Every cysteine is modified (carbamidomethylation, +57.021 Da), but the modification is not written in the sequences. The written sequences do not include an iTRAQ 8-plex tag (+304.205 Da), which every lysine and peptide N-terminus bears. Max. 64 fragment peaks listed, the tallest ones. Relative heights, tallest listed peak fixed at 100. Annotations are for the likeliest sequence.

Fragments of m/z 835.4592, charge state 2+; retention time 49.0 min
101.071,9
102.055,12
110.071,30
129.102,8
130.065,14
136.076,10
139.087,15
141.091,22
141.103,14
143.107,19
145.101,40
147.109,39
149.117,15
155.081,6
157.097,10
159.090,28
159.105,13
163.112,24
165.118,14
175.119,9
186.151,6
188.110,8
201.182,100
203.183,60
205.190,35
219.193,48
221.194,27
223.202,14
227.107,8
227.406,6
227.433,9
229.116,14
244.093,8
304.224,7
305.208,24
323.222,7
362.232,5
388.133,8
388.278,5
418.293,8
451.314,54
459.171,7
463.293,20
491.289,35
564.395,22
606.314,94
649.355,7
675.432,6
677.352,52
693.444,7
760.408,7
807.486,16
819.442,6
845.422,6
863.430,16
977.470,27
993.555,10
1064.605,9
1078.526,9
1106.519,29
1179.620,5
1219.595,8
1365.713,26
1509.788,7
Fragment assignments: 451.314 is y1 +K; 564.395 is y2 +L; 693.444 is y3 +E; 807.486 is y4 +N; 993.555 is y5 +W; 1064.605 is y6 +A; 1179.620 is y7 +D; 491.289 is b1 +W; 606.314 is b2 +D; 677.352 is b3 +A; 863.430 is b4 +W; 977.470 is b5 +N; 1106.519 is b6 +E; 1219.595 is b7 +L; 675.432 is y3-H2O; 845.422 is b4-H2O; 463.293 is a1; 649.355 is a3; 102.055 is imm(E); 159.090 is imm(W); 305.208 is whole tag
Proposed peptides:
1) WDAWNELK, 0.99
Formula: C64[13C]14H116N18[15N]2O20
Mass error: -2.8 ppm
From protein: Acyl-CoA-binding protein (DBI, A0A8C2R3Q3)
Residues: 66-73
Precursor neutral mass: 1668.904 Da
Order not shown by the fragments: none

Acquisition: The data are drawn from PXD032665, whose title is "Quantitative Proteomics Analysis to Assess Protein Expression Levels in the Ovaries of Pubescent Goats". The sample under study is from Capra hircus. Conditions of this sample: strain: Anhui white goat; material: ovary; itraq mix: prepubertal and pubertal ovaries. Enzyme: trypsin. MS used: Q Exactive HF.